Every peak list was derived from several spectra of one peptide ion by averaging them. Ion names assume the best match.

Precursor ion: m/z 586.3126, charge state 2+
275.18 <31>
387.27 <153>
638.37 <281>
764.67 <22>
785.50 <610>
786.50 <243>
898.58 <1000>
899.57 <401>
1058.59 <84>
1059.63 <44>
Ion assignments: 387.27 b3, 638.37 y6, 785.50 y7, 786.50 y7 13C, 898.58 y8, 899.57 y8 13C, 1058.59 y9, 1059.63 y9 13C
Best hit: IC(cam)LFSGSIFK (90%)
Chemical formula: C55H86N12O14S
Theoretical neutral mass: 1170.6107 Da
Species: Plasmodium falciparum
Order taken from the database: S5-K10

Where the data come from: The sample under study is from Plasmodium falciparum. Fragmentation technique: CID. Fragments were measured at unit resolution, so match them within 0.5 m/z.